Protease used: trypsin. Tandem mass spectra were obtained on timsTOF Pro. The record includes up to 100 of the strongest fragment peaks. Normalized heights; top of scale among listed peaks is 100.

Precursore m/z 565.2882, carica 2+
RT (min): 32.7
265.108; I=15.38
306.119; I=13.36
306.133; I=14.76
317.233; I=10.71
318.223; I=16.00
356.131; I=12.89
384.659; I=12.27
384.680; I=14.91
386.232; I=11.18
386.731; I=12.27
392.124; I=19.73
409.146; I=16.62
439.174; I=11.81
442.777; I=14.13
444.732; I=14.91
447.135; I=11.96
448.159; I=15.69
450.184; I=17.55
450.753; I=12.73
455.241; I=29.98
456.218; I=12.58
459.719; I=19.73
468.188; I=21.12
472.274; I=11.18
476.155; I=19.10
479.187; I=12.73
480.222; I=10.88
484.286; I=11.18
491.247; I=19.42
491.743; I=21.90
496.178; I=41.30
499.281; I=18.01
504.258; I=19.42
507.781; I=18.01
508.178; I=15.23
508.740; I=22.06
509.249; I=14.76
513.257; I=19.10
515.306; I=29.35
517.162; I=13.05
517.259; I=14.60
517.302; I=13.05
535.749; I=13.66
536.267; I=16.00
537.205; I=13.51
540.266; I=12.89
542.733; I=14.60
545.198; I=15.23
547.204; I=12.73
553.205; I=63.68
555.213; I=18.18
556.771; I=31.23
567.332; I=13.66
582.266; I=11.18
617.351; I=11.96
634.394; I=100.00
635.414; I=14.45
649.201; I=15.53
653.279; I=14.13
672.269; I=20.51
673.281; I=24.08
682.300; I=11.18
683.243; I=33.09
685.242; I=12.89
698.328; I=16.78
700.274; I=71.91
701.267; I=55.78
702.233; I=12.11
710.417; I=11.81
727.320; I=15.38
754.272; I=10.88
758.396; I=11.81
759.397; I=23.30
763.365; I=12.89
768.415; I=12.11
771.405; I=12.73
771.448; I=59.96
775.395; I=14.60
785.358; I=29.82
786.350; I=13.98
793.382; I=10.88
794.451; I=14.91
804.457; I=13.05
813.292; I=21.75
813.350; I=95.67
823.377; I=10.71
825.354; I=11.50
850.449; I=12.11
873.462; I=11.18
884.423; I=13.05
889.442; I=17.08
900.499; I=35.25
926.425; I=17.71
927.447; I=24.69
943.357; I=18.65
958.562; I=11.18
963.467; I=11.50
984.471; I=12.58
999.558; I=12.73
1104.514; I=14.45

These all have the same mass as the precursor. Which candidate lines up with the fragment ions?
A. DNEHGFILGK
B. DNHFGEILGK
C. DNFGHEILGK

Which one? A, DNEHGFILGK. How many b and y ions match? 11 for A, 6 for B and 6 for C.

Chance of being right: 99%
Assignments: 634.394 (y6), 813.350 (b7), 700.274 (b6), 553.205 (b5), 771.448 (y7), 496.178 (b4), 900.499 (y8), 683.243 (b6-NH3), 556.771 (precursor-NH3++), 455.241 (HGFI internal), 785.358 (a7), 468.188 (a4), 507.781 (y9++), 926.425 (b8), 450.753 (y8++), 386.232 (y7++)